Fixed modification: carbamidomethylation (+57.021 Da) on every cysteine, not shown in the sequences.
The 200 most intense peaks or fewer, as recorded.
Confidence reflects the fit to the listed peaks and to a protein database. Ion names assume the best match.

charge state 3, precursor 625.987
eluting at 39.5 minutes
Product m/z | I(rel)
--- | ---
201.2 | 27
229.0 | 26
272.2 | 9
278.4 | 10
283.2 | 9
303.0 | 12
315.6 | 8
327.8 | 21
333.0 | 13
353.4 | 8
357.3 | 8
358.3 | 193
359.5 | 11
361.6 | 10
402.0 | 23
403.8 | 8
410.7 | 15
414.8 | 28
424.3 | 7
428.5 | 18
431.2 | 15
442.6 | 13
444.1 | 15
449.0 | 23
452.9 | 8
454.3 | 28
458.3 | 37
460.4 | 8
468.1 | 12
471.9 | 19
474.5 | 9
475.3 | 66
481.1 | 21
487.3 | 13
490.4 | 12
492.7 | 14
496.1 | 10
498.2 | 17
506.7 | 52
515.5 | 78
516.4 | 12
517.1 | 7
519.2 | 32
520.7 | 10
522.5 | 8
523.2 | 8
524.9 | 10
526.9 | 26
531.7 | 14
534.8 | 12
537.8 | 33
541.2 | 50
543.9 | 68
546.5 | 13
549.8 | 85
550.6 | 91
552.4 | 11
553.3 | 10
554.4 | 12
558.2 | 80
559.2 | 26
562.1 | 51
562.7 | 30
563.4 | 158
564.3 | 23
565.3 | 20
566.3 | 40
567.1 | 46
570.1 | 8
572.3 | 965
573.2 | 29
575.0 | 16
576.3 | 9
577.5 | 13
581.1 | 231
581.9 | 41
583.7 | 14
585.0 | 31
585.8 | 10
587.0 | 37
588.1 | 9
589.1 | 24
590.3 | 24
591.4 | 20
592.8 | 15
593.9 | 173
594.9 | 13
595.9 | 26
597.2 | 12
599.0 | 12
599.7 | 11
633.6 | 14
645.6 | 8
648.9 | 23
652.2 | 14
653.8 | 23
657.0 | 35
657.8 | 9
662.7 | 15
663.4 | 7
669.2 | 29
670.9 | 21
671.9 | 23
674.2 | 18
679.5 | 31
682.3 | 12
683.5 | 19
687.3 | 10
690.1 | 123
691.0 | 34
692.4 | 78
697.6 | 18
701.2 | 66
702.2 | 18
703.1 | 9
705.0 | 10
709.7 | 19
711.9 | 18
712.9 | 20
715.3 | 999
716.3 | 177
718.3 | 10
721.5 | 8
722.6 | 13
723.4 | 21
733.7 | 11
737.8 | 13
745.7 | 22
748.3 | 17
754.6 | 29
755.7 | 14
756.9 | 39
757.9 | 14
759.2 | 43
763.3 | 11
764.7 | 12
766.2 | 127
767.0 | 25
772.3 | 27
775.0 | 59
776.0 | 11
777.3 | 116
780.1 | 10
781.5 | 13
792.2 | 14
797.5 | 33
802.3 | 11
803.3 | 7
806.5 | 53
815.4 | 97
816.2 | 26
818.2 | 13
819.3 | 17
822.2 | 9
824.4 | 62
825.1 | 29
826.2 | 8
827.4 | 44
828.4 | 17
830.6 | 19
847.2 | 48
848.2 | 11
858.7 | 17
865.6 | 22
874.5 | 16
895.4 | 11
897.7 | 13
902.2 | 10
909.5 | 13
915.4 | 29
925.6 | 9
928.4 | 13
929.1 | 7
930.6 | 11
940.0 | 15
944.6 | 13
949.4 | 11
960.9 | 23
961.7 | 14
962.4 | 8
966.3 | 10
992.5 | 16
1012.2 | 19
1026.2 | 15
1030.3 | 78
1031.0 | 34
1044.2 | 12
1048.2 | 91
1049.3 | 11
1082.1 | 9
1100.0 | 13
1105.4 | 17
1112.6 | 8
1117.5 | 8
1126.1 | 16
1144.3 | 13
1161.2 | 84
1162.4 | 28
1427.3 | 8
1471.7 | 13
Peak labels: 715.3 y7; 572.3 b11-H2O(2+); 581.1 b11(2+); 358.3 y7(2+); 716.3 y7 M+1; 593.9 y12(2+); 766.2 y15-H2O(2+) or y15-NH3(2+); 690.1 b6; 777.3 b7; 815.4 y16-H2O(2+); 1048.2 b10; 550.6 y11(2+); 1161.2 b11; 701.2 y14(2+); 824.4 y16(2+); 562.1 b5; 759.2 b7-H2O; 458.3 y9(2+); 691.0 b6 M+1; 519.2 y5; 915.4 y9; 1162.4 b11 M+1; 772.3 b15(2+); 229.0 b2; 481.1 b9(2+); 1049.3 b10 M+1
Best candidate: DIVM[Oxidation]SQSPSSLPVSVGEK
ID confidence: 99%
Modified residues: oxidation on M4; Chemical formula: C79H134N20O30S; Theoretical neutral mass: 1874.9295 Da; Share of listed intensity explained: 52%; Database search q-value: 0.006; Species: Mus musculus; Measured neutral mass: 1874.939 Da; Termini: one end was not made by the enzyme

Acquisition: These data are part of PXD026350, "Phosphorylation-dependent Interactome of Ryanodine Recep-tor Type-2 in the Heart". The sample comes from Mus musculus. Recorded for this sample: material: heart ventricle lysate. The enzyme used for digestion was trypsin. Mass spectrometer LTQ Orbitrap Discovery, fragmentation CID. MS2 resolution: low (0.5 m/z tolerance).